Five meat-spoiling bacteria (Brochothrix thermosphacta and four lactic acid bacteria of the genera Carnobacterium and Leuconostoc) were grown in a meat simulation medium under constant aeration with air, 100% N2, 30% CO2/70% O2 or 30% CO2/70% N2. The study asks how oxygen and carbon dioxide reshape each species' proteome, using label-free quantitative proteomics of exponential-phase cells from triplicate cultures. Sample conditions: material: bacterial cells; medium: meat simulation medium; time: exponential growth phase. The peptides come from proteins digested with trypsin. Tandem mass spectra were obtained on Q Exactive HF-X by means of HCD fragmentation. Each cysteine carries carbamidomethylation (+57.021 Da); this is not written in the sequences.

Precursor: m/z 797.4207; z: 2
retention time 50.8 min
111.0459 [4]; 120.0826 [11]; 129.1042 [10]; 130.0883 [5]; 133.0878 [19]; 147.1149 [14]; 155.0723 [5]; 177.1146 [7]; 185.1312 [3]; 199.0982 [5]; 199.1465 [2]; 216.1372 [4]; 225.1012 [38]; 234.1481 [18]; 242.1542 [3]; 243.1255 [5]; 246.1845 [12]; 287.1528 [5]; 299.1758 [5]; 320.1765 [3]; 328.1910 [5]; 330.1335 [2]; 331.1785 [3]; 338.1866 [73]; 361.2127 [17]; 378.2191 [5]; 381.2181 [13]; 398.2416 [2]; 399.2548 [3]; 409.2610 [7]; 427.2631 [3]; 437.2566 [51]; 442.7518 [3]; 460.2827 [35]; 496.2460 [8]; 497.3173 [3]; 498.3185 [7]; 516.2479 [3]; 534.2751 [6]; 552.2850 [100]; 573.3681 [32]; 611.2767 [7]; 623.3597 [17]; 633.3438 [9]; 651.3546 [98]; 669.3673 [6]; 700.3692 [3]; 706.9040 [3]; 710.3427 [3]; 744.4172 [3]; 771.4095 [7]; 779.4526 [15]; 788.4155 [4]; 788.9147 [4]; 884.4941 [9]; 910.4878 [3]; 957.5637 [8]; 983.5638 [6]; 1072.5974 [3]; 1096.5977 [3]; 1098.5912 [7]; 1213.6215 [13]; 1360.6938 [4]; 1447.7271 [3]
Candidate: TREEALALVDDFSK, 0.99
Modifications: none
Elemental formula: C69H112N18O25
Error: +13.9 ppm
Share of listed intensity explained: 20%
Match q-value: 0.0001
Labelled peaks:
111.0459 [4] (unassigned); 120.0826 [11] (immonium F); 129.1042 [10] (y1-18); 130.0883 [5] (y1-17); 133.0878 [19] (unassigned); 147.1149 [14] (y1); 155.0723 [5] (unassigned); 177.1146 [7] (unassigned); 185.1312 [3] (unassigned); 199.0982 [5] (unassigned); 199.1465 [2] (unassigned); 216.1372 [4] (y2-18); 225.1012 [38] (unassigned); 234.1481 [18] (y2); 242.1542 [3] (unassigned); 243.1255 [5] (unassigned); 246.1845 [12] (unassigned); 287.1528 [5] (unassigned); 299.1758 [5] (unassigned); 320.1765 [3] (unassigned); 328.1910 [5] (unassigned); 330.1335 [2] (unassigned); 331.1785 [3] (unassigned); 338.1866 [73] (unassigned); 361.2127 [17] (unassigned); 378.2191 [5] (unassigned); 381.2181 [13] (y3); 398.2416 [2] (unassigned); 399.2548 [3] (unassigned); 409.2610 [7] (unassigned); 427.2631 [3] (unassigned); 437.2566 [51] (unassigned); 442.7518 [3] (b8^2+); 460.2827 [35] (unassigned); 496.2460 [8] (y4); 497.3173 [3] (unassigned); 498.3185 [7] (unassigned); 516.2479 [3] (b4); 534.2751 [6] (unassigned); 552.2850 [100] (unassigned); 573.3681 [32] (unassigned); 611.2767 [7] (y5); 623.3597 [17] (unassigned); 633.3438 [9] (unassigned); 651.3546 [98] (unassigned); 669.3673 [6] (unassigned); 700.3692 [3] (b6); 706.9040 [3] (unassigned); 710.3427 [3] (y6); 744.4172 [3] (unassigned); 771.4095 [7] (b7); 779.4526 [15] (unassigned); 788.4155 [4] (precursor-18^2+); 788.9147 [4] (precursor-18^2+ isotope); 884.4941 [9] (b8); 910.4878 [3] (unassigned); 957.5637 [8] (unassigned); 983.5638 [6] (b9); 1072.5974 [3] (unassigned); 1096.5977 [3] (unassigned); 1098.5912 [7] (b10); 1213.6215 [13] (b11); 1360.6938 [4] (b12); 1447.7271 [3] (b13)